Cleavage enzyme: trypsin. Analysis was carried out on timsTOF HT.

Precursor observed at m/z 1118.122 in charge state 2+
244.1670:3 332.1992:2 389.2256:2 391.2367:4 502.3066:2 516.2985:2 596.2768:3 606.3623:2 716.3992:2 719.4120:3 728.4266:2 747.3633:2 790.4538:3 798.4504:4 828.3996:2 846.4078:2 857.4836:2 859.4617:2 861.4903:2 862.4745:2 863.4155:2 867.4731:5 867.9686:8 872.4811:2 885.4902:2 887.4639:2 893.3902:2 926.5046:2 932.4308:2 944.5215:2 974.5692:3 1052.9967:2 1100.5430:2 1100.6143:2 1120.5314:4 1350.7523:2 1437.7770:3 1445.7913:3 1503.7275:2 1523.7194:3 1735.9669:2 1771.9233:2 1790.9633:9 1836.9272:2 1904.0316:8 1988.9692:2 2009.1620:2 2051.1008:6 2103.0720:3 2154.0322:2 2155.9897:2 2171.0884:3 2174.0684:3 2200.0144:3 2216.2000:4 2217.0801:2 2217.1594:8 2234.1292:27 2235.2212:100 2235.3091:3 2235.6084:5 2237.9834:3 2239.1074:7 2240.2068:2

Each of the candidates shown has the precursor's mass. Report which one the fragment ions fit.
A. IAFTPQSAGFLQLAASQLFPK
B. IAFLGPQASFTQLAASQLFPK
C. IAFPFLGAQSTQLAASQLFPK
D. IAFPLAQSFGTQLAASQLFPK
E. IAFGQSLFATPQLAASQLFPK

B - IAFLGPQASFTQLAASQLFPK. Matches among the b and y ions: 10 for A, 17 for B, 10 for C, 10 for D and 11 for E.

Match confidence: 0.99
Ion assignments: 244.1670 [y2], 391.2367 [y3], 719.4120 [y6], 790.4538 [y7], 861.4903 [y8], 974.5692 [y9], 1350.7523 [y12], 1437.7770 [y13], 867.4731 [y16^2], 1790.9633 [y17], 1904.0316 [y18], 2051.1008 [y19], 332.1992 [b3], 502.3066 [b5], 798.4504 [b8], 885.4902 [b9], 1445.7913 [b14], 887.4639 [y17-NH3^2], 2235.2212 [precursor], 867.9686 [y16^2+i]